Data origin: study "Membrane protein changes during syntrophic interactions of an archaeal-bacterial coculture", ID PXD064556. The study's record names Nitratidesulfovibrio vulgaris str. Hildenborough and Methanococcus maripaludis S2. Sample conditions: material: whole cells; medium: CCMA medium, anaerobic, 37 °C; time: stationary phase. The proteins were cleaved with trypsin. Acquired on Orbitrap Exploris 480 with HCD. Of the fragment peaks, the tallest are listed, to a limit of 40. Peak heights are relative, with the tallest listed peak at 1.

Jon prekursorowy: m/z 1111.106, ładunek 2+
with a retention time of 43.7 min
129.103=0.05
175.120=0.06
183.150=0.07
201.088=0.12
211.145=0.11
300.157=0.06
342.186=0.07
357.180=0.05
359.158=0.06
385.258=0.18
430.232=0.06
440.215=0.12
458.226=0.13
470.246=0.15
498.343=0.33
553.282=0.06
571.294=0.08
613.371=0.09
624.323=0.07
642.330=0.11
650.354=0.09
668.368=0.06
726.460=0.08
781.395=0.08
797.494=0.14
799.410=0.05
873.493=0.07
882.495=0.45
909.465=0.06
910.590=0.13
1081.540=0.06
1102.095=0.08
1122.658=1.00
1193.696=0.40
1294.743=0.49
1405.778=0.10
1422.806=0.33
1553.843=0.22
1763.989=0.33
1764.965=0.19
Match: AEVGTPLMQTAPDIALDLPLR
P(correct): 0.99
Also possible: none in contention
PTMs: none | Elemental formula: C98H165N25O31S | Share of listed intensity explained: 90% | Backbone bonds with an ion: 15 of 20 | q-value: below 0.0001 | Protein match: DUF302 domain-containing protein (DVU_0276, Q72FD8) | Position in protein: 60-80 | Species: Nitratidesulfovibrio vulgaris | Neutral mass: 2220.197 Da | Order not fixed by the main ion series: A1-E2, P6-L7, P12-I14, P19-L20
Identified fragments: y1 at 175.120 | y3 at 385.258 | y4 at 498.343 | y5 at 613.371 | y6 at 726.460 | y7 at 797.494 | y10 at 1122.658 | y11 at 1193.696 | y12 at 1294.743 | y13 at 1422.806 | y14 at 1553.843 | y16 at 1763.989 | y16(2+) at 882.495 | b2 at 201.088 | b3 at 300.157 | b4 at 357.180 | b5 at 458.226 | b7 at 668.368 | b8 at 799.410 | y13-NH3 at 1405.778 | y16-H2O(2+) at 873.493 | b5-H2O at 440.215 | b7-H2O at 650.354 | b8-H2O at 781.395 | b11-H2O at 1081.540 | a5 at 430.232 | parent-H2O(2+) at 1102.095 | internal PL-CO at 183.150 | internal PL at 211.145 | internal PLM at 342.186 | internal PLMQ at 470.246 | internal PLMQT at 571.294 | internal PLMQTA at 642.330